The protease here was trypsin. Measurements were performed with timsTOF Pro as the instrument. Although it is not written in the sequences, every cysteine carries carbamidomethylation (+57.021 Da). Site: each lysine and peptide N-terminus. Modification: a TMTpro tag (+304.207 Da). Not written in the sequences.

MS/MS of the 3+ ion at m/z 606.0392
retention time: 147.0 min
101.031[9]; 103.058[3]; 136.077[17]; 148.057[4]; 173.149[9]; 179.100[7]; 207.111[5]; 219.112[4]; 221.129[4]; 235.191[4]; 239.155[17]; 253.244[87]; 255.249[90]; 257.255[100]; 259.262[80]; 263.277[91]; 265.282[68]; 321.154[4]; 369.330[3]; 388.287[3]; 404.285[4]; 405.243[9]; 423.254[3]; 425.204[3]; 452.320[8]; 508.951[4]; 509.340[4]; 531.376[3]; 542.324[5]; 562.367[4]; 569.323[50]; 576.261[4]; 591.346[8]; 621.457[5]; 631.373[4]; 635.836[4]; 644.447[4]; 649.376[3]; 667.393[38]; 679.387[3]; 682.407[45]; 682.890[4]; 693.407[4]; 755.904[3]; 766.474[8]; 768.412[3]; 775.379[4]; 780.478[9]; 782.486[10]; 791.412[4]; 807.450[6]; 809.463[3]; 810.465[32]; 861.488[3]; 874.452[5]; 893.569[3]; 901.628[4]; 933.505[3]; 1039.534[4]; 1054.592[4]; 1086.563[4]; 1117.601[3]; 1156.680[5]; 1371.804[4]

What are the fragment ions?
imm. Y at 136.08; b2 at 569.32; y3-H2O at 649.38; y3 at 667.39; b3 at 682.41; y4 at 780.48; b4 at 810.47

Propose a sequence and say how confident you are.
* TYIQLLISEK (prob. 0.99)